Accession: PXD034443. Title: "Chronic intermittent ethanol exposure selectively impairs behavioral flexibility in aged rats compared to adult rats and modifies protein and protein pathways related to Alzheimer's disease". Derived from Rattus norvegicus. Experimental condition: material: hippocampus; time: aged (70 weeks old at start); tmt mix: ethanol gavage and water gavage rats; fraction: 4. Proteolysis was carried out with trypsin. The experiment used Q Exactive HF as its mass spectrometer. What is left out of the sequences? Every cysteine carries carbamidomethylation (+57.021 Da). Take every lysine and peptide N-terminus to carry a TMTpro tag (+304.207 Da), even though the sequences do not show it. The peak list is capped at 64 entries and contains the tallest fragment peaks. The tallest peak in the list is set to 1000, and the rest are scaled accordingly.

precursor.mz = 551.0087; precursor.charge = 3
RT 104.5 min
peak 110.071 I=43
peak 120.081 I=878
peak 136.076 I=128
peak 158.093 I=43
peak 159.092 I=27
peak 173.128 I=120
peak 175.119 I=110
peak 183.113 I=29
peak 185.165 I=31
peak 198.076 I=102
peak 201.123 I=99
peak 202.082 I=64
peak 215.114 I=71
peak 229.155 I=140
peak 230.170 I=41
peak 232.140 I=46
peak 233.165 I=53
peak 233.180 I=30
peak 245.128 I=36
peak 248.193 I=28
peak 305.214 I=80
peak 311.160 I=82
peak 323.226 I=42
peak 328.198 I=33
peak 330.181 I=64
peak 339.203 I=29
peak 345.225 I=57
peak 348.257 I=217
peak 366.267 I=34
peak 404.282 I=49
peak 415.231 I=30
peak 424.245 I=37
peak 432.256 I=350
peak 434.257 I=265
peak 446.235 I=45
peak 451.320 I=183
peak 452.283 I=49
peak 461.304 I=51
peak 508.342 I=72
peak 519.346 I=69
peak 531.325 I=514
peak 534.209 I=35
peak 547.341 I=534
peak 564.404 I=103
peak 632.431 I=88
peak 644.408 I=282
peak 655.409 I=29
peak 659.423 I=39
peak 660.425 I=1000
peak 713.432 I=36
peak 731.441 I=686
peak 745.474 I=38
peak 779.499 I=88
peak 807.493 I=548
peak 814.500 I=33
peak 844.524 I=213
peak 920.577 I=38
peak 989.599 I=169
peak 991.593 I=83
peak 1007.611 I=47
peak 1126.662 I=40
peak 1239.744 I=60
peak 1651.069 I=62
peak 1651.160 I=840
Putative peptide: EILFLSLVSLGR (99%)
Modifications: only the fixed ones
Formula: C71[13C]7H132N16[15N]2O20
Monoisotopic mass: 1650.0041 Da
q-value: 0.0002
Order not fixed by the main ion series: none
Peak annotations: 175.119 y1, 232.140 y2, 345.225 y3, 432.256 y4, 531.325 y5, 644.408 y6, 731.441 y7, 844.524 y8, 991.593 y9, 434.257 b1, 547.341 b2, 660.425 b3, 807.493 b4, 920.577 b5, 1007.611 b6, 158.093 y1-NH3, 215.114 y2-NH3, 328.198 y3-NH3, 415.231 y4-NH3, 713.432 y7-H2O, 989.599 b6-H2O, 519.346 a2, 632.431 a3, 779.499 a4, 173.128 int. LS-CO, 183.113 int. LS-H2O, 201.123 int. LS, 120.081 imm F, 305.214 tag ion